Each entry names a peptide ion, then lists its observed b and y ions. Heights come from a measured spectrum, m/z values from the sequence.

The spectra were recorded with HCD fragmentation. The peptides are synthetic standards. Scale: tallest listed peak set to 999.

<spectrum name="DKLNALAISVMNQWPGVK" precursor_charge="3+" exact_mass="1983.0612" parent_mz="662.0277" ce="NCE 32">
<mz_values>147.113 244.129 246.181 303.203 363.711 400.255 542.293 586.335 655.377 714.393 726.414 828.436 839.499 926.531 959.477 1025.599 1058.545 1145.577</mz_values>
<intensity_values>419 63 79 97 81 999 83 282 220 160 428 423 148 126 329 90 82 162</intensity_values>
<annotation>"y1" "b2" "y2" "y3" "b7++" "y4" "b5" "y5" "b6" "y6" "b7" "y7" "b8" "b9" "y8" "b10" "y9" "y10"</annotation>
</spectrum>

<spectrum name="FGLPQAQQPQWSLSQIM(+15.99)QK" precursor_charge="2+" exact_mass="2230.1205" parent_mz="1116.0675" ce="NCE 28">
<mz_values>147.113 275.171 422.207 535.291 543.293 614.330 663.349 742.388 750.381 863.466 870.447 950.498 957.481 1014.023 1136.577 1361.688 1489.747</mz_values>
<intensity_values>23 28 147 95 37 96 33 108 99 48 270 219 999 122 53 530 52</intensity_values>
<annotation>"y1" "y2" "y3" "y4" "b5" "b6" "y5" "b7" "y6" "y7" "b8" "y8" "y16++" "y17++" "y9" "y11" "y12"</annotation>
</spectrum>

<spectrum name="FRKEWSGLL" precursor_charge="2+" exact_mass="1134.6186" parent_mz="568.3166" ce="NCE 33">
<mz_values>132.102 245.186 281.161 302.207 304.177 374.200 389.239 417.716 446.227 502.769 561.314 575.319 747.394 832.456 834.426 891.447 988.557 1004.531</mz_values>
<intensity_values>366 305 9 20 110 102 11 99 405 740 310 19 347 46 228 999 24 345</intensity_values>
<annotation>"y1" "y2" "b4++" "y3" "b2" "b5++" "y4" "b6++" "b7++" "b8++" "b4" "y5" "b5" "y7" "b6" "b7" "y8" "b8"</annotation>
</spectrum>

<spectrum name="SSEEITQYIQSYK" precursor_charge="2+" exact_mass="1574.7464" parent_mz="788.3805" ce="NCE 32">
<mz_values>147.113 175.071 304.114 310.176 397.208 433.157 515.764 525.267 546.241 638.351 647.288 775.347 801.414 929.473 938.410 1030.520 1051.494 1143.604 1272.647 1401.690</mz_values>
<intensity_values>134 177 220 127 344 575 9 351 81 294 38 18 438 268 38 999 7 310 156 38</intensity_values>
<annotation>"y1" "b2" "b3" "y2" "y3" "b4" "y8++" "y4" "b5" "y5" "b6" "b7" "y6" "y7" "b8" "y8" "b9" "y9" "y10" "y11"</annotation>
</spectrum>

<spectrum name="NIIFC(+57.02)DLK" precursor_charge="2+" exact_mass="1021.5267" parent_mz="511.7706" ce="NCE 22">
<mz_values>147.113 228.134 260.197 341.218 341.665 375.224 398.207 454.749 488.287 535.254 648.317 682.323 763.344 795.407 876.428 908.491</mz_values>
<intensity_values>10 430 31 106 2 8 26 18 8 47 1 333 8 999 2 8</intensity_values>
<annotation>"y1" "b2" "y2" "b3" "y5++" "y3" "y6++" "y7++" "b4" "y4" "b5" "y5" "b6" "y6" "b7" "y7"</annotation>
</spectrum>

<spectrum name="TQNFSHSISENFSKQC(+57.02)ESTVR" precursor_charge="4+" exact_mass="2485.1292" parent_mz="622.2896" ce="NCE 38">
<mz_values>175.119 230.114 274.187 375.235 462.267 504.251 547.767 591.310 621.301 678.322 751.340 786.360 802.348 804.376 879.399 886.418 915.432 1007.494 1094.526 1241.594 1355.637 1571.712</mz_values>
<intensity_values>875 488 119 140 484 127 103 483 126 169 968 225 72 75 999 142 58 354 526 74 68 54</intensity_values>
<annotation>"y1" "b2" "y2" "y3" "y4" "y8++" "y9++" "y5" "y10++" "y11++" "y6" "y13++" "b7" "b14++" "y7" "y15++" "b8" "y8" "y9" "y10" "y11" "y13"</annotation>
</spectrum>

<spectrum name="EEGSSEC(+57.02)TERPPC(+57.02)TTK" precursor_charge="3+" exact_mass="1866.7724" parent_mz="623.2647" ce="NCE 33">
<mz_values>147.113 248.160 259.092 349.208 430.226 494.748 545.271 625.287 689.808 703.344 733.324 776.840 805.351 859.445 869.872 988.488 1249.566</mz_values>
<intensity_values>133 99 301 69 60 92 239 655 551 303 918 257 999 69 105 41 52</intensity_values>
<annotation>"y1" "y2" "b2" "y3" "y7++" "y8++" "y9++" "y10++" "y11++" "y6" "y12++" "y13++" "y14++" "y7" "y15++" "y8" "y10"</annotation>
</spectrum>

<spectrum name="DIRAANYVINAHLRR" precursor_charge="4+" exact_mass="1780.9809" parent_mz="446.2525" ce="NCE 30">
<mz_values>175.119 193.113 222.656 228.632 229.118 264.150 291.185 293.847 321.172 326.704 326.870 331.220 381.224 383.725 385.219 402.704 440.267 444.304 452.238 456.257 489.801 518.631 527.294 556.325 571.333 581.363 628.355 641.337 652.400 699.392 766.443 804.400 879.527 903.468</mz_values>
<intensity_values>48 1 1 2 10 6 12 11 12 26 6 3 2 189 17 22 999 5 1 21 343 57 61 4 114 5 24 192 4 2 4 106 1 9</intensity_values>
<annotation>"y1" "b3++" "y3++" "b4++" "b2" "b5++" "y4++" "y7+++" "b6++" "y5++" "y8+++" "y2" "y9+++" "y6++" "b3" "b7++" "y7++" "y3" "b8++" "b4" "y8++" "y13+++" "b5" "y14+++" "y9++" "y4" "y10++" "b6" "y5" "y12++" "y6" "b7" "y7" "b8"</annotation>
</spectrum>

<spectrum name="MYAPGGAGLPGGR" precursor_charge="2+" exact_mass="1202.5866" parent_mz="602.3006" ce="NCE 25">
<mz_values>175.119 232.140 289.162 295.111 342.693 366.148 371.204 386.215 419.730 455.249 463.201 499.299 520.222 536.780 556.320 577.244 627.357 648.281 684.379 705.302 741.400 818.387 838.453 909.490 915.439 1072.553</mz_values>
<intensity_values>1 1 3 219 1 215 1 107 999 390 4 9 5 7 59 7 19 12 30 3 60 18 435 81 1 11</intensity_values>
<annotation>"y1" "y2" "y3" "b2" "y8++" "b3" "y9++" "y4" "y10++" "y11++" "b4" "y5" "b5" "y12++" "y6" "b6" "y7" "b7" "y8" "b8" "y9" "b9" "y10" "y11" "b10" "y12"</annotation>
</spectrum>

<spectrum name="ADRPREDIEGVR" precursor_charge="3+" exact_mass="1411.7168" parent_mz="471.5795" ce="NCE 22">
<mz_values>175.119 298.667 331.209 343.172 363.188 420.702 460.251 477.244 535.783 541.765 570.276 573.336 619.810 688.362</mz_values>
<intensity_values>131 54 161 100 77 999 193 42 234 172 143 488 341 50</intensity_values>
<annotation>"y1" "b5++" "y3" "b3" "b6++" "b7++" "y4" "b8++" "y9++" "b9++" "b10++" "y5" "b11++" "y6"</annotation>
</spectrum>

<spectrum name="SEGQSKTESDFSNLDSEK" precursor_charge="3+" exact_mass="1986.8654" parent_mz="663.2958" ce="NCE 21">
<mz_values>147.113 217.082 274.103 363.187 396.690 402.162 470.225 478.214 525.223 598.757 617.289 635.775 705.341 718.337 792.373 793.863 886.403 939.442 1049.438</mz_values>
<intensity_values>153 595 90 79 76 90 180 171 223 188 77 71 195 160 550 239 999 145 211</intensity_values>
<annotation>"y1" "b2" "b3" "y3" "y7++" "b4" "y8++" "y4" "b10++" "b11++" "b6" "y11++" "y6" "b7" "y7" "y14++" "y16++" "y8" "b10"</annotation>
</spectrum>

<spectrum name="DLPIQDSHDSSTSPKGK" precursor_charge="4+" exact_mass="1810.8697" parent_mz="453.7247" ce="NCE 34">
<mz_values>147.113 204.134 215.145 229.118 258.661 326.171 332.229 348.509 377.519 396.217 429.282 453.730 458.548 496.243 516.314 522.259 528.594 565.775 566.288 617.362 623.289 687.318 704.394 743.860 791.426 906.453 1043.512 1130.544 1245.571</mz_values>
<intensity_values>520 647 225 436 33 107 181 47 232 106 999 436 65 144 329 260 423 360 180 226 416 585 299 431 441 420 50 60 103</intensity_values>
<annotation>"y1" "y2" "y4++" "b2" "y5++" "b3" "y3" "y10+++" "y11+++" "y8++" "y4" "y9++" "y13+++" "y14+++" "y5" "y10++" "y15+++" "y11++" "y16+++" "y6" "y12++" "y13++" "y7" "y14++" "y8" "y9" "y10" "y11" "y12"</annotation>
</spectrum>

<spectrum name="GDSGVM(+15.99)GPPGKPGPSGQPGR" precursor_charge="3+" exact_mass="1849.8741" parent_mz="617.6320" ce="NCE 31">
<mz_values>173.056 175.119 260.088 317.109 329.193 349.683 378.193 416.178 426.720 490.767 514.273 519.278 563.213 567.804 601.305 616.331 620.234 644.841 698.358 717.287 718.359 755.379 767.893 796.404 839.920 852.432 871.361 980.527 999.456 1037.549 1134.601</mz_values>
<intensity_values>39 12 30 96 57 62 8 145 226 24 21 45 82 185 23 894 38 999 51 9 929 56 45 47 36 454 7 10 13 16 52</intensity_values>
<annotation>"b2" "y1" "b3" "b4" "y3" "y7++" "y8++" "b5" "y9++" "y10++" "y5" "y11++" "b6" "y12++" "y6" "y13++" "b7" "y14++" "y7" "b8" "y15++" "y8" "y16++" "y17++" "y18++" "y9" "b10" "y10" "b11" "y11" "y12"</annotation>
</spectrum>